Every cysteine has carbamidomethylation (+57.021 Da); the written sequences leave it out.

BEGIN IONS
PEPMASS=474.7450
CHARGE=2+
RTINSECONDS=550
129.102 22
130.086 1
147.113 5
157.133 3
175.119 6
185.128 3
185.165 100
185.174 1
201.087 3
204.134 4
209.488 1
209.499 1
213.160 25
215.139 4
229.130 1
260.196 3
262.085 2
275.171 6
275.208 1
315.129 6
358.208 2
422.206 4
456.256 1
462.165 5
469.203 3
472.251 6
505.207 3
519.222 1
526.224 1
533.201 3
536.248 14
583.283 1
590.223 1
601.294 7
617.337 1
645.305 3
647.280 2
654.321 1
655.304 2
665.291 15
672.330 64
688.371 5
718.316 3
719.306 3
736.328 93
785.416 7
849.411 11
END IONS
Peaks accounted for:
185.17: a2
736.33: y7
672.33: y7-CH4SO
213.16: b2
129.10: y1-H2O
665.29: y6
536.25: y5
849.41: y8
601.29: y6-CH4SO
785.42: y8-CH4SO
315.13: int(AEN)
275.17: y3
472.25: y5-CH4SO
147.11: y1
462.17: int(AENM[Oxidation])
422.21: y4
204.13: y2
185.13: int(IA)
718.32: y7-H2O
201.09: int(AE)
719.31: y7-NH3
157.13: int(IA-CO)
358.21: y4-CH4SO
647.28: y6-H2O
262.09: int(NM[Oxidation])
519.22: y5-NH3
130.09: y1-NH3
Best candidate: VIAENM[Oxidation]AGK, high, 99%
Chemical formula: C39H69N11O14S
Monoisotopic mass: 947.4746 Da
Intensity explained: 90%
Bonds covered: 8 of 8
Observed mass: 947.475 Da

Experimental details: The sample analysed here came from Homo sapiens. Sample conditions: material: right atrium biopsy; clinical group: mitral valve regurgitation; fraction: 1. Protease used: trypsin. Acquisition: HCD on Q Exactive.